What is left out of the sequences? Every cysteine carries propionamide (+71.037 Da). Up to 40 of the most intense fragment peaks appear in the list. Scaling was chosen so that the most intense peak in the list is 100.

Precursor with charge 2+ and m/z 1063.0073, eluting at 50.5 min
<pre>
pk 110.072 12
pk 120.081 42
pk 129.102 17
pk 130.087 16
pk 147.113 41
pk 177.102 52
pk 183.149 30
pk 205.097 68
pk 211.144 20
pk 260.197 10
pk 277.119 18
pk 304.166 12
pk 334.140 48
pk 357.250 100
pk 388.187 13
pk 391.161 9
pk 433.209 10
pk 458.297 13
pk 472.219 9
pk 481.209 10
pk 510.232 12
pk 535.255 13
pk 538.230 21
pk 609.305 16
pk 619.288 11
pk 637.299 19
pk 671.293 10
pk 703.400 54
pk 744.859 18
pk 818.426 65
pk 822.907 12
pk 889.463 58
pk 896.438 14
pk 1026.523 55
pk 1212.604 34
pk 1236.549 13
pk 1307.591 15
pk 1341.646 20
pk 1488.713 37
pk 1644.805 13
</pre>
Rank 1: GFEFGVFEWHADGTSTPIK
Chance of being right: 99%
PTMs: none | Formula: C100H137N23O29 | Monoisotopic mass: 2123.9953 Da | Mass error: +2.3 ppm | Bonds covered: 15 of 18 | Observed mass: 2124.000 Da
Ion assignments:
110.07,imm(H)
120.08,imm(F)
129.10,y1-H2O
130.09,y1-NH3
147.11,y1
177.10,a2
183.15,int PI-CO
205.10,b2
211.14,int PI
260.20,y2
277.12,int FE
304.17,int FGV
334.14,b3
357.25,y3
433.21,int EFGV
458.30,y4
481.21,b4
510.23,a5
538.23,b5
609.31,a6
619.29,b6-H2O
637.30,b6
703.40,y7
744.86,y13 2+
818.43,y8
822.91,y15 2+
889.46,y9
896.44,y16 2+
1026.52,y10
1212.60,y11
1236.55,b10
1307.59,b11
1341.65,y12
1488.71,y13
1644.81,y15

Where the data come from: Peptides were produced with trypsin as the protease. The instrument in this experiment was Q Exactive.